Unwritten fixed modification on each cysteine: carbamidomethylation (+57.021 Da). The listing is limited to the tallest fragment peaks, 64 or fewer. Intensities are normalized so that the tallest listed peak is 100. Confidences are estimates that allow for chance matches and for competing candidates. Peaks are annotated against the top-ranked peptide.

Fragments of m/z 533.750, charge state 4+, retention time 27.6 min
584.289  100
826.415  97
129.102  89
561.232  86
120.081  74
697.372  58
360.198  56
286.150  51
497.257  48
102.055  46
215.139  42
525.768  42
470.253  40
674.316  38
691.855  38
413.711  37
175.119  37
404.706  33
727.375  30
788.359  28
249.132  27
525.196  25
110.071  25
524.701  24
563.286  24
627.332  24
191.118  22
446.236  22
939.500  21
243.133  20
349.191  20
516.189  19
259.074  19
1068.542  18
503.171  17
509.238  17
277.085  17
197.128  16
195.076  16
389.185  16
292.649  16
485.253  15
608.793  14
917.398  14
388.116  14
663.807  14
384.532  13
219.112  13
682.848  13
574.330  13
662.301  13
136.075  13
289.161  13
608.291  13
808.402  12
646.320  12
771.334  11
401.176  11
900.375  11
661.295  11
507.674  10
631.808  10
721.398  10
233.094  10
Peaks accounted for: imm E at 102.055, imm H at 110.071, y(1)+ at 175.119, int EI-CO at 215.139, int EI at 243.133, y(4)++ at 249.132, int EM(ox)-H2O at 259.074, int EM(ox) at 277.085, y(2)+ at 289.161, y(5)++ at 292.649, y(6)++ at 349.191, y(3)+ at 360.198, b(3)+ at 389.185, y(7)-H2O++ at 404.706, y(7)++ at 413.711, y(8)++ at 470.253, y(4)+ at 497.257, y(9)-H2O++ at 525.768, b(5)+ at 561.232, y(5)+ at 584.289, y(10)++ at 608.291, y(10)++ iso1 at 608.793, a(6)+ at 646.320, y(11)-H2O++ at 663.807, b(6)+ at 674.316, y(6)+ at 697.372, b(7)-NH3+ at 771.334, b(7)+ at 788.359, y(7)-H2O+ at 808.402, y(7)+ at 826.415, b(8)-NH3+ at 900.375, b(8)+ at 917.398, y(8)+ at 939.500, y(9)+ at 1068.542
Candidate sequences: {"KMEGDLNEM(ox)EIQ(deam)LSHANR": "99%"}
Molecular formula: C86H142N26O33S2 | Calculated mass: 2130.9674 Da | Share of listed intensity explained: 62% | Backbone bonds with an ion: 14 of 17 | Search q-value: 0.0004 | Order not shown by the fragments: K1-E3, G4-D5

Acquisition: The sample was prepared from Homo sapiens. The sample: material: right atrium biopsy; clinical group: mitral valve regurgitation; fraction: 9. Protein digestion was performed with trypsin. Which instrument and fragmentation? Q Exactive and HCD.